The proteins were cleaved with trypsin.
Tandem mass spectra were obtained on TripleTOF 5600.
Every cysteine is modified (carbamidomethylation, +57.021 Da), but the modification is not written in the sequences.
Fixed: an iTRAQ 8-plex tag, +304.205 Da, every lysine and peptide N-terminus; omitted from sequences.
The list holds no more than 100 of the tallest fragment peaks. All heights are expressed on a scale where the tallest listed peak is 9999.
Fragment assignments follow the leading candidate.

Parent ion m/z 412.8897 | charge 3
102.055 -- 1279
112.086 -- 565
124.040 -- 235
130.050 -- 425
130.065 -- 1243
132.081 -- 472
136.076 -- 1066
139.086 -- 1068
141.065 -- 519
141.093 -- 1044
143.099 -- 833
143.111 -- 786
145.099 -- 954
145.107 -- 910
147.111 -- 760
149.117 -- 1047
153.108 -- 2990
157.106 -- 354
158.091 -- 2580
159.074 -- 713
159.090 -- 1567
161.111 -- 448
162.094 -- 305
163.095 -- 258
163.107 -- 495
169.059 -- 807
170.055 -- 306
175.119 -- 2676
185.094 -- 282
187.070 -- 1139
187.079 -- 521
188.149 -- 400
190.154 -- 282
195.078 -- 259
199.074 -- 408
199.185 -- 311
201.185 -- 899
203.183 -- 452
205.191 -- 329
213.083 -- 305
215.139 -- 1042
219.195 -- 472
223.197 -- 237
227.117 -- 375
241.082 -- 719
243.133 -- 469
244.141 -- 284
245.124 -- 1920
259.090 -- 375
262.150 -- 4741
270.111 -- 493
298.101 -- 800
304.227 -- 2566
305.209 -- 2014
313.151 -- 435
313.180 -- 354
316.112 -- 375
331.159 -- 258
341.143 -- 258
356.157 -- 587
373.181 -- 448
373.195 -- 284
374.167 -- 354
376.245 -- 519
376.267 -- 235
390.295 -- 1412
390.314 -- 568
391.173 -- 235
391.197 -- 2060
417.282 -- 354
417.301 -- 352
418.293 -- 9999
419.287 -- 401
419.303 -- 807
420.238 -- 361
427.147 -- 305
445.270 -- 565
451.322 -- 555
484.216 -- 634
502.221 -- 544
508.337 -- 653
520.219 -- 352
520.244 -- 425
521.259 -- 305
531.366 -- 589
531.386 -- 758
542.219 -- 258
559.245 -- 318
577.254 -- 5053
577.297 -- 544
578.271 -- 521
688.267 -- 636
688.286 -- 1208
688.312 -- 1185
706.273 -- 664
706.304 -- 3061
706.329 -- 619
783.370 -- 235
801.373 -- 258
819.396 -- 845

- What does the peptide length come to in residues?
  The peptide is 8 residues long.

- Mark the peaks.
  175.119 -> y1 | 262.150 -> y2 | 391.197 -> y3 | 520.244 -> y4 | 577.254 -> y5 | 706.304 -> y6 | 819.396 -> y7 | 418.293 -> b1 | 531.386 -> b2 | 158.091 -> y1-17 | 244.141 -> y2-18 | 245.124 -> y2-17 | 373.181 -> y3-18 | 374.167 -> y3-17 | 502.221 -> y4-18 | 559.245 -> y5-18 | 688.286 -> y6-18 | 801.373 -> y7-18 | 390.295 -> a1 | 215.139 -> int(LE-28) | 243.133 -> int(LE) | 102.055 -> immonium E | 112.086 -> immonium R-17

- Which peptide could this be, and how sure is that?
  LLEGEESR (99%)

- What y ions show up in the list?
  y1, y2, y3, y4, y5, y6 and y7.

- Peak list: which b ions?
  b1 and b2.